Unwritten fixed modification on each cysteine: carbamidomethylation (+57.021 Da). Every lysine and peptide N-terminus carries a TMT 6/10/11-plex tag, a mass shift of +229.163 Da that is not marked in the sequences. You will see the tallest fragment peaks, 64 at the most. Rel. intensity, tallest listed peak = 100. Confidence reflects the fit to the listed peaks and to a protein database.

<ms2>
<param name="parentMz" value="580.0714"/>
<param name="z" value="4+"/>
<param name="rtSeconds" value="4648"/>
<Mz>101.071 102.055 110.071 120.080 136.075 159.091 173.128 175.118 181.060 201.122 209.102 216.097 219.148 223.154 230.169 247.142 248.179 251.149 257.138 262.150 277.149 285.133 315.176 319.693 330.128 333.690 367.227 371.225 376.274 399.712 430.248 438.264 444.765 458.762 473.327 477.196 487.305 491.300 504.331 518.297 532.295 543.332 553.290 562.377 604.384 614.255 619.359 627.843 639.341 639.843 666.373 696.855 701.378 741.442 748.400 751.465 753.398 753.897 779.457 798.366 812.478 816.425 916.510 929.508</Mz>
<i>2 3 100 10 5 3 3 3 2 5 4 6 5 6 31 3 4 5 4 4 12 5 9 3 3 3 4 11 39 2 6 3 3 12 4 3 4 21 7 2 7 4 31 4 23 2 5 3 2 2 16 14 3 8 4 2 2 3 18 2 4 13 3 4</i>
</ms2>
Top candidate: HADILHFVDDLAHLDK, probability 0.99
Modified residues: only the fixed ones | Mass error: -2.9 ppm | Explained intensity: 78% | Bond coverage: 14 of 15 | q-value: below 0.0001 | Source protein: Protein diaphanous homolog 3 (Diaph3, Q9Z207) | Measured neutral mass: 2316.256 Da | Order not fixed by the main ion series: V8-D9
Annotation: 110.071 Imm-H, 120.080 Imm-F, 209.102 internal AH, 219.148 internal FV-CO, 223.154 internal LH-CO, 230.169 intact tag, 247.142 internal FV, 251.149 internal LH, 257.138 internal HF-CO, 277.149 b3²⁺, 285.133 internal HF, 330.128 internal VDD, 333.690 b4²⁺, 367.227 b1, 371.225 y4²⁺, 376.274 y1, 438.264 b2, 458.762 b6²⁺, 477.196 internal FVDD, 491.300 y2, 532.295 b7²⁺, 553.290 b3, 604.384 y3, 627.843 y9²⁺, 639.341 b9²⁺, 639.843 b9²⁺ iso1, 666.373 b4, 696.855 b10²⁺, 701.378 y10²⁺, 741.442 y4, 751.465 a5, 753.398 b11²⁺, 753.897 b11²⁺ iso1, 779.457 b5, 812.478 y5, 916.510 b6

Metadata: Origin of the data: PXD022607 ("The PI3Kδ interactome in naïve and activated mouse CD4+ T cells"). The sample was sourced from Mus musculus. Conditions of this sample: material: CD4+ T cell blasts; extract: streptavidin affinity purification; mixed: p110δ-AviTag vs control pull-down, unstimulated vs TCR-stimulated. The digesting enzyme was trypsin. Data were collected with HCD fragmentation on Q Exactive Plus.